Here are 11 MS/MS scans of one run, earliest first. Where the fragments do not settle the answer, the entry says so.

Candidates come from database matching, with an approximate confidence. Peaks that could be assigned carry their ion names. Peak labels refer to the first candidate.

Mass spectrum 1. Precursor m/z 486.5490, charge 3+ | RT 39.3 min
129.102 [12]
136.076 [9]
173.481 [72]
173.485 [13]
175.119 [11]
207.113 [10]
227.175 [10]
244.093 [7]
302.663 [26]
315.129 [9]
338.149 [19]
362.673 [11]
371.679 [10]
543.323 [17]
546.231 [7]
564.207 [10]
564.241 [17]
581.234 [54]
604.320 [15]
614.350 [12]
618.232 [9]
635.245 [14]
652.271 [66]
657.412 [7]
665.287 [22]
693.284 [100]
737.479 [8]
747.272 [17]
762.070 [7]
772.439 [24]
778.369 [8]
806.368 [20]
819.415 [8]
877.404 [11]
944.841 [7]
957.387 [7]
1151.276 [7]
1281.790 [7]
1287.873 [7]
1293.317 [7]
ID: not identified

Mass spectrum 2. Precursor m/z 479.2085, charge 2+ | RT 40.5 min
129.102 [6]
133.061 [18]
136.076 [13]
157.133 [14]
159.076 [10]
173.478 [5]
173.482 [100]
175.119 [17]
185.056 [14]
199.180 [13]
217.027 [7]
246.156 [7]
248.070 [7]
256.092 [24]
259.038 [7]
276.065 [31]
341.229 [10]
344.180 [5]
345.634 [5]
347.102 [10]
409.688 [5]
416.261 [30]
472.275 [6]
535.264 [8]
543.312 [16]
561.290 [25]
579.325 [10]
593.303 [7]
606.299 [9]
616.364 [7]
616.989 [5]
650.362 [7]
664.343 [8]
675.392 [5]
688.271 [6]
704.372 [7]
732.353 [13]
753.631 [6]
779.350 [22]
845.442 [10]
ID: unassigned

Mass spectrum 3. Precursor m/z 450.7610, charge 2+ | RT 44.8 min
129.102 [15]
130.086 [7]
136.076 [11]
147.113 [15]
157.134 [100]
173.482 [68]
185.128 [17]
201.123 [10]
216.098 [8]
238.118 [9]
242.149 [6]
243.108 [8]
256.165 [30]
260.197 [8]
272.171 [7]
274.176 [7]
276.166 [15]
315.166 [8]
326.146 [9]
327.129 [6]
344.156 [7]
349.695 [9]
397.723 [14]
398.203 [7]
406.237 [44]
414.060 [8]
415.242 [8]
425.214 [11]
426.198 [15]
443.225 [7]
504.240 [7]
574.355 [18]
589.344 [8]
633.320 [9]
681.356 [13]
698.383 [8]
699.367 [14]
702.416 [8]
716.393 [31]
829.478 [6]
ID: none found

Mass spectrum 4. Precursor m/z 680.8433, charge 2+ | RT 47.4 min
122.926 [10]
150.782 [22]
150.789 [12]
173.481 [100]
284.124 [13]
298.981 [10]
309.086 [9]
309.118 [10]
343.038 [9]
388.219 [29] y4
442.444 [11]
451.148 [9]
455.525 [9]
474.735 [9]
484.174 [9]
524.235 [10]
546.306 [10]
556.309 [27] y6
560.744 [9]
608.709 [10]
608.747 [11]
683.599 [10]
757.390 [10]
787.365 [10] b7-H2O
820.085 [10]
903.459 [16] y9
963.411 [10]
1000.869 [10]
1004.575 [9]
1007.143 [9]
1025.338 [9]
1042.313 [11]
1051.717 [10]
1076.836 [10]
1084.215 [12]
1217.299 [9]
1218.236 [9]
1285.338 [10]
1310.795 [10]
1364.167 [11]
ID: ETNITM(ox)VPAPGSK
Estimated probability: 0.70
Alternative assignments: none

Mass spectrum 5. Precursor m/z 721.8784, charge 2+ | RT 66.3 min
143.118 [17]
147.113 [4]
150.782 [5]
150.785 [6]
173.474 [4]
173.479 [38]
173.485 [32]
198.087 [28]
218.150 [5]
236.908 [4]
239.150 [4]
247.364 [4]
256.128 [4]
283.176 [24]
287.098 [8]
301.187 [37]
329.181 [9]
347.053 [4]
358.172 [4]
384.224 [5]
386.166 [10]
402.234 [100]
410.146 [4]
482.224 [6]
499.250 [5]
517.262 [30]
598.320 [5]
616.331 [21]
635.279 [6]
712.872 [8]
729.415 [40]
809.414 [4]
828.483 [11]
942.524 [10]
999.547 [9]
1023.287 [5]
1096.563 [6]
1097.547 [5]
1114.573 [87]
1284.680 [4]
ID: unassigned

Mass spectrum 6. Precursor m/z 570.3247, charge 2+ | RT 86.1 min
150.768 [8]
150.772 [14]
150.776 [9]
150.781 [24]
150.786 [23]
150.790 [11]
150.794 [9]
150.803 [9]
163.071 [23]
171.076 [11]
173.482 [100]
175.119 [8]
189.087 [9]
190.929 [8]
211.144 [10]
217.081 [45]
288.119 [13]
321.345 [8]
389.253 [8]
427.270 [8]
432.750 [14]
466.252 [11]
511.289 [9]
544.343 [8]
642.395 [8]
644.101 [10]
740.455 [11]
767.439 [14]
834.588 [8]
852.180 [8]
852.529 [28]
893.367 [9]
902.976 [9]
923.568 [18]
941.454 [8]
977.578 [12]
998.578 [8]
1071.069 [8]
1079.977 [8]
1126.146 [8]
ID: no reliable match

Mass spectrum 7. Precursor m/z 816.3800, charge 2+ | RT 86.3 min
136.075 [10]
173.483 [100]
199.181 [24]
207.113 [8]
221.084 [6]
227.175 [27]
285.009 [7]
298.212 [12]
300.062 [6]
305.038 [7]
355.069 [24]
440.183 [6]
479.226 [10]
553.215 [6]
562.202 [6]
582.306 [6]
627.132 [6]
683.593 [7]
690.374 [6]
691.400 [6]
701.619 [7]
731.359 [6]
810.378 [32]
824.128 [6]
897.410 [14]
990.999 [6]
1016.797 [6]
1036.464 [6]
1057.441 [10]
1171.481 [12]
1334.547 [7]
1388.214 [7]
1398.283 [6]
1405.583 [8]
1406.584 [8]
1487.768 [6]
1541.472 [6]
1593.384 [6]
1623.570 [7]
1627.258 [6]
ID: unassigned

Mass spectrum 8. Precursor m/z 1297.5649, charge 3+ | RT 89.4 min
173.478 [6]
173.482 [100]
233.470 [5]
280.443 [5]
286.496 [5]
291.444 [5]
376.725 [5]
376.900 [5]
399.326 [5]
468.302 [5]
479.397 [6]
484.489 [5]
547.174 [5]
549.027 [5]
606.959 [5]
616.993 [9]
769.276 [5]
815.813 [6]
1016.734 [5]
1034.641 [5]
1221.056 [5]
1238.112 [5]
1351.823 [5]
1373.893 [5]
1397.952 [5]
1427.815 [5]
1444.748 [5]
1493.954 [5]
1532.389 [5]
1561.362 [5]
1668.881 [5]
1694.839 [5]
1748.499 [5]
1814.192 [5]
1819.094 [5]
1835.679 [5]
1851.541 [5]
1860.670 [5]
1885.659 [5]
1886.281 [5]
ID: none found

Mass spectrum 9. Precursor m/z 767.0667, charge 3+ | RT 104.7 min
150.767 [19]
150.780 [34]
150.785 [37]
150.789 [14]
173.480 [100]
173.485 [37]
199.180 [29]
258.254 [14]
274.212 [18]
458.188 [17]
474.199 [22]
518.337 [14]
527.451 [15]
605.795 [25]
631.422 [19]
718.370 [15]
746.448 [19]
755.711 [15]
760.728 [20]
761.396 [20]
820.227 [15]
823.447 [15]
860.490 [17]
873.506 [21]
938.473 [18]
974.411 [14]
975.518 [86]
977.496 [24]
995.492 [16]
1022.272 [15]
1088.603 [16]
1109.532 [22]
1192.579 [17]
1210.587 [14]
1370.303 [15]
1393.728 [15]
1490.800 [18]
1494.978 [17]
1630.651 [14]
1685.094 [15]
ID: unidentified

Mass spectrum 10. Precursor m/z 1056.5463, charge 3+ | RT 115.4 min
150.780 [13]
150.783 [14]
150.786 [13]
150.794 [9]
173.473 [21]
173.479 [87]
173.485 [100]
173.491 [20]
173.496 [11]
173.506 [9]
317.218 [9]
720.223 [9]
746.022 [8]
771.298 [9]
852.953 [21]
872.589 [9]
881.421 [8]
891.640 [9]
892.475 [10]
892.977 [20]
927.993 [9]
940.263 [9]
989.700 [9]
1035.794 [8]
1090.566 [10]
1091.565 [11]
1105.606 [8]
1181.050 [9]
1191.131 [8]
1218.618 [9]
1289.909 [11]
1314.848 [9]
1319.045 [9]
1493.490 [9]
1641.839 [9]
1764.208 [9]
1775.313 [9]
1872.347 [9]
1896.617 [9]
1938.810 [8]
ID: none found

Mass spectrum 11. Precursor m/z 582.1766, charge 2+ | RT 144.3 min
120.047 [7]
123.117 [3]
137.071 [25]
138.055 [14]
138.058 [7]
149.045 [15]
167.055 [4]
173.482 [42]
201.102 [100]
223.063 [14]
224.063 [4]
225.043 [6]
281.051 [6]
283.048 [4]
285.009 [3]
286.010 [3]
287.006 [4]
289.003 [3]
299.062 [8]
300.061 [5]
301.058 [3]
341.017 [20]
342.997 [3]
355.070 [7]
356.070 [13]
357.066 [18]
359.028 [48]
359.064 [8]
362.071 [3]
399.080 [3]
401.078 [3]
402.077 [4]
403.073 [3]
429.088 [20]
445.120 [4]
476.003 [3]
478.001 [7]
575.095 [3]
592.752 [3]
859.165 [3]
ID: not identified

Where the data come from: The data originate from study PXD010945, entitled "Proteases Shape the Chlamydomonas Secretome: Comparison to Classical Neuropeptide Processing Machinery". Sample: Chlamydomonas reinhardtii. Experimental condition: material: soluble secretome of mating gametes; extract: SDS-PAGE gel slice, tryptic digest. Proteins were subjected to digestion with trypsin. Recorded with HCD fragmentation (instrument: Orbitrap Fusion).